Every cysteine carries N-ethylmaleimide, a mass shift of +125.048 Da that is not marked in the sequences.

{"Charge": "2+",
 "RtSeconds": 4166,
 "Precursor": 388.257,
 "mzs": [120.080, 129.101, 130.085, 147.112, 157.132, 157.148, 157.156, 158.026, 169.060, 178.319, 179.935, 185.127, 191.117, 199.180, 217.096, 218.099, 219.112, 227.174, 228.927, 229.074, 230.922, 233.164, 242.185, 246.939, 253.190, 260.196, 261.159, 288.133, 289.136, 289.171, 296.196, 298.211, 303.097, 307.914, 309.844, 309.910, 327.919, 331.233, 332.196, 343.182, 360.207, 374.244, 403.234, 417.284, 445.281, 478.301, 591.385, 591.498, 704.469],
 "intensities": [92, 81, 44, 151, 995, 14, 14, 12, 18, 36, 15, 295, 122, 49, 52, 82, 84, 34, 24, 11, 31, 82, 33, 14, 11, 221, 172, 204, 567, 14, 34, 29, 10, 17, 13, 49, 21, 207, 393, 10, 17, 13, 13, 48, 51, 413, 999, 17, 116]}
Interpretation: ALLFALK
Match probability: 0.99
Modifications: none | Calculated monoisotopic mass: 774.5004 Da | Bond coverage: 6 of 6 | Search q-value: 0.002 | Neutral mass: 774.499 Da
Peak annotations:
120.080,immonium F
129.101,y1-H2O
130.085,y1-NH3
147.112,y1
157.132,a2
185.127,b2
191.117,internal FA-CO
199.180,internal LL-CO
219.112,internal FA
227.174,internal LL
233.164,internal LF-CO
242.185,y2-H2O
260.196,y2
261.159,internal LF
296.196,y5^2+
298.211,b3
331.233,y3
332.196,internal LFA
374.244,internal LLF
417.284,a4
445.281,b4
478.301,y4
591.385,y5
704.469,y6

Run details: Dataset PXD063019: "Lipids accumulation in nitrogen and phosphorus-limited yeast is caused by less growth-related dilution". Organisms in this study: Yarrowia lipolytica and Rhodotorula toruloides. The sample: strain: IFO0880; material: cells; method: label-free data-dependent acquisition, Orbitrap Fusion Lumos. Cleaved with trypsin. Precursors were fragmented using HCD.